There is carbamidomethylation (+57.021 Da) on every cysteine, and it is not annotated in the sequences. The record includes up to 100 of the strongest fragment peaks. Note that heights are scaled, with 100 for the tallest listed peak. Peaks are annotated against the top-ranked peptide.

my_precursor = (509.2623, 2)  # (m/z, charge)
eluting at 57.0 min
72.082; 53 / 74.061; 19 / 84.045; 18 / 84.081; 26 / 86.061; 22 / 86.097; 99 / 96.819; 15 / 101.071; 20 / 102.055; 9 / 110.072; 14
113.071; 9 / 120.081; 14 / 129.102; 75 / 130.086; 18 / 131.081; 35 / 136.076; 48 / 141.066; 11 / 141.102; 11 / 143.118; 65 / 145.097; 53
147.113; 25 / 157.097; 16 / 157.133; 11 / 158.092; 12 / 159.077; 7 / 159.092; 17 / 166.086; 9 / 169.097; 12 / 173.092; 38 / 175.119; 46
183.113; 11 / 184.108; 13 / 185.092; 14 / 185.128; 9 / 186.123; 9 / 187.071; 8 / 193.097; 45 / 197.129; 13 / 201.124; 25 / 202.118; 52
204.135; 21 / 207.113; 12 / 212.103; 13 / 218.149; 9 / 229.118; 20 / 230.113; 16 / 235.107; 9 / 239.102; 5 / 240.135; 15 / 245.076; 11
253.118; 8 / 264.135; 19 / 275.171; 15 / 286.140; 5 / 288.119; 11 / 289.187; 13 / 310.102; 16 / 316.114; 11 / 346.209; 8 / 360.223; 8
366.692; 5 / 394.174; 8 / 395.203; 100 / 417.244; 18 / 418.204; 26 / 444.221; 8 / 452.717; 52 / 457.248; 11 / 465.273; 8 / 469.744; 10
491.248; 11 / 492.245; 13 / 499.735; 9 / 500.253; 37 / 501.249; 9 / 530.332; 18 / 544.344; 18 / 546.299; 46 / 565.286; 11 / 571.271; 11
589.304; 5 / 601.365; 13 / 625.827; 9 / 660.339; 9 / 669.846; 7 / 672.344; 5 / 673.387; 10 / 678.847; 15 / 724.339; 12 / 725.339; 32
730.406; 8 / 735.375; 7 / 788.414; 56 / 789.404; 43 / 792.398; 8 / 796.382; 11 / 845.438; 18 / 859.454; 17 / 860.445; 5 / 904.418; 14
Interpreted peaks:
175.119 → y1
418.204 → y3
546.299 → y4
366.692 → y5++
789.404 → y6
395.203 → y6++
904.418 → y7
452.717 → y7++
229.118 → b2
286.140 → b3
158.092 → y1-NH3
201.124 → a2
500.253 → prec-H2O++
84.045 → imm Q-NH3
84.081 → imm K-NH3
86.097 → imm L/I
101.071 → imm Q
159.092 → imm W
First choice: LDGWKQDR
Assignment confidence: good, 90%
Runners-up: none
Chemical formula: C44H68N14O14
Monoisotopic mass: 1016.5039 Da
Mass error: +6.0 ppm
Intensity explained: 30%
Stretches of unproven order: Q6-D7

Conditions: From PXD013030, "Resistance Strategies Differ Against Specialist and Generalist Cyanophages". The sample: organism: Synechococcus; treatment: uninfected. The peptides result from digestion with trypsin. For these measurements the instrument was Q Exactive and fragmentation was done by HCD.